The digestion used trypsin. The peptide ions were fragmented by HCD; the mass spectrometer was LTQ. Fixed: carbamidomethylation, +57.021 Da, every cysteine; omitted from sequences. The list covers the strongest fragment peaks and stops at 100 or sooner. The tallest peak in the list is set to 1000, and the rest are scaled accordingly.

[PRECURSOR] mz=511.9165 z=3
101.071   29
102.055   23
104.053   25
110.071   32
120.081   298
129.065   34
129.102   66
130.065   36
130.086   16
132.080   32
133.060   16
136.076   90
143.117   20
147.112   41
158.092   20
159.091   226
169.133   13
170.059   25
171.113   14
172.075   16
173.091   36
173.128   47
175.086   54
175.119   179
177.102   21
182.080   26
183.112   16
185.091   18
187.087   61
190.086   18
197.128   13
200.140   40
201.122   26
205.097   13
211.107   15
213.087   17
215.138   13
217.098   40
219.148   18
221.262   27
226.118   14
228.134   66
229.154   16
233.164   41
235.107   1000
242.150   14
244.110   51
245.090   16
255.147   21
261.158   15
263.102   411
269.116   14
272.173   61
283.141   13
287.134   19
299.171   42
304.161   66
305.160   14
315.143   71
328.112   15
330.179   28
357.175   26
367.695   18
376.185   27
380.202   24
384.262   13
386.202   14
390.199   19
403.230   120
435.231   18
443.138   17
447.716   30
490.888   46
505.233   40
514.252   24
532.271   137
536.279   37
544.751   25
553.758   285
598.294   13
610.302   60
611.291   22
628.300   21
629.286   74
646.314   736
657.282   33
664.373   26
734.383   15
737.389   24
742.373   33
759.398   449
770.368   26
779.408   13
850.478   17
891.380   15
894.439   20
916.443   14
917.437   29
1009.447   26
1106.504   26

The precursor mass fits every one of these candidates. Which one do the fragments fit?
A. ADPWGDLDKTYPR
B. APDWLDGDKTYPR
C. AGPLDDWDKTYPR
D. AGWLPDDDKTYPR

Candidate D, AGWLPDDDKTYPR. Compare the matched b and y ions: 7 for A, 7 for B, 9 for C and 16 for D.

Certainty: very strong, 99%
Fragment ions: 101.071 a2; 129.065 b2; 136.076 immonium Y; 158.092 y1-17; 159.091 immonium W; 175.119 y1; 255.147 y2-17; 272.173 y2; 315.143 b3; 328.112 PDD internal; 390.199 y6^2+; 435.231 y3; 443.138 PDDD internal; 447.716 y7^2+; 505.233 y8^2+; 536.279 y4; 544.751 y9-18^2+; 553.758 y9^2+; 610.302 y10^2+; 664.373 y5; 779.408 y6; 894.439 y7; 1009.447 y8; 1106.504 y9